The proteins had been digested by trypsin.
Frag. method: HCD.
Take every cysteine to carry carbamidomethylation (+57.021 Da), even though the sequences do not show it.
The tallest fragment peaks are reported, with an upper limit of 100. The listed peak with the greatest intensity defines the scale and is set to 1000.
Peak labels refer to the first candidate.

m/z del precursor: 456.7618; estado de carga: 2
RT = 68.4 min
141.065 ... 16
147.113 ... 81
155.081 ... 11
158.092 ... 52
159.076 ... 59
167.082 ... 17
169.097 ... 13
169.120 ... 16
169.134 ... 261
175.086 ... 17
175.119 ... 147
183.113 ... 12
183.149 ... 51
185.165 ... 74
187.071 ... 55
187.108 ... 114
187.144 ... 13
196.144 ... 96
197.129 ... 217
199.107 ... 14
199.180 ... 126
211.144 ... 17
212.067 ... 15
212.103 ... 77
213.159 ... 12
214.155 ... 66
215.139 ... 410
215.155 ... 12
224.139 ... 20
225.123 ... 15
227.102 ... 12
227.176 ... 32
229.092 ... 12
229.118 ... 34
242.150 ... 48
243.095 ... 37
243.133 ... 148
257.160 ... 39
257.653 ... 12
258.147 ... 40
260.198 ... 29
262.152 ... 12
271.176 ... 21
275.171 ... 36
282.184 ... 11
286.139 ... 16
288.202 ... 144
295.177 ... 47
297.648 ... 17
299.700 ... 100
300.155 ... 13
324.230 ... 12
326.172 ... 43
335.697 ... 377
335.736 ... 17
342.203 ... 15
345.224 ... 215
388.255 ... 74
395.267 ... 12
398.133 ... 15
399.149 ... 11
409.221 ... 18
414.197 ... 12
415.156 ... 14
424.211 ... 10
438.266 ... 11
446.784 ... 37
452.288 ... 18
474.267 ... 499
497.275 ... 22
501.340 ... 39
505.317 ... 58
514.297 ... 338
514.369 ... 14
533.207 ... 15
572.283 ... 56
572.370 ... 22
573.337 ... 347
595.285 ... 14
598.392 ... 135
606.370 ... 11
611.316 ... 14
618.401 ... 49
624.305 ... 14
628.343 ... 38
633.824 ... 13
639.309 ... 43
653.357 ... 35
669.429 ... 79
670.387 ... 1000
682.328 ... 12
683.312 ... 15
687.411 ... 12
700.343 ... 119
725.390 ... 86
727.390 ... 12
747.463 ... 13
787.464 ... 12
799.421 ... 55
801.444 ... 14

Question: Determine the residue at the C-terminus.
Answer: R, that is, arginine.

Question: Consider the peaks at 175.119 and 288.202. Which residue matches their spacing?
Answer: Gap 113.083: leucine or isoleucine (L/I), residue mass 113.084.

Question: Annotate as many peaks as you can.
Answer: y(1)-NH3 158.09; int EG-CO 159.08; int PV-CO 169.13; y(1) 175.12; int EG 187.07; int PV 197.13; int EP-CO 199.11; a(2) 215.14; b(2)-H2O 225.12; int EP 227.10; int VE 229.12; b(2) 243.13; y(2)-NH3 271.18; int VEG 286.14; y(2) 288.20; int EGL 300.16; int EPV 326.17; y(6)++ 335.70; y(3) 345.22; y(4) 474.27; y(5) 573.34; y(6)-NH3 653.36; y(6) 670.39

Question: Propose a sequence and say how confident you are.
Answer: LEPVEGLR
Assignment confidence: 0.99
Probably mixed in: QIAPILQK (2+), giving y(1) 147.11; b(2) 242.15; y(2) 275.17; y(3) 388.26; y(4) 501.34; y(5) 598.39; y(6) 669.43